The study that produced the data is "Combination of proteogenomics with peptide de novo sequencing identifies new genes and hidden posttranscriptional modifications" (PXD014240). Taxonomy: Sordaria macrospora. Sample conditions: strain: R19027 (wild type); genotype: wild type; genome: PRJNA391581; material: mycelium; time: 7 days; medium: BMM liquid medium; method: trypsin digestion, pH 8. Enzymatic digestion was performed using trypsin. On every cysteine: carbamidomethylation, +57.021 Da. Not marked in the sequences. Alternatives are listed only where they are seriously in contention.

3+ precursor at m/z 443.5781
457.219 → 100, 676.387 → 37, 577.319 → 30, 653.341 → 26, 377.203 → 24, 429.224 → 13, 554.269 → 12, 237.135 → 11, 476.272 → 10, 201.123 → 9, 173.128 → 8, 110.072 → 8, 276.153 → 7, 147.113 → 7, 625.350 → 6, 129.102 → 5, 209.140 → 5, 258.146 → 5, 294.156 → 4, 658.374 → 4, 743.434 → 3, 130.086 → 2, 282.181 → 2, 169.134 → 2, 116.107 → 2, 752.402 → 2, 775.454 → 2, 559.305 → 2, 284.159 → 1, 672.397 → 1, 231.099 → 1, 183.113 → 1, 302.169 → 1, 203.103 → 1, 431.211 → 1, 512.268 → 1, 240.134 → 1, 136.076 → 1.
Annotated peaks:
* 457.219 = b4
* 676.387 = y6
* 577.319 = y5
* 653.341 = b6
* 377.203 = y3
* 429.224 = a4
* 554.269 = b5
* 237.135 = b2
* 476.272 = y4
* 201.123 = internal VT
* 173.128 = internal VT-CO
* 110.072 = Imm-H
* 276.153 = y2
* 147.113 = y1
* 129.102 = y1-H2O
* 209.140 = a2
* 258.146 = y2-H2O
* 294.156 = b3
* 658.374 = y6-H2O
* 130.086 = y1-NH3
* 752.402 = b7
* 775.454 = y7
* 559.305 = y5-H2O
* 284.159 = internal TVT-H2O
* 231.099 = internal TE
* 183.113 = internal VT-H2O
* 302.169 = internal TVT
* 203.103 = internal TE-CO
* 431.211 = internal TVTE
* 136.076 = Imm-Y
Possible peptides:
1. HVGYPVVTVTEK | 0.99
Elemental formula: C61H97N15O18
Monoisotopic mass: 1327.7136 Da
Bond coverage: 10 of 11
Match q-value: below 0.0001
Organism: Sordaria macrospora
Stretches of unproven order: H1-V2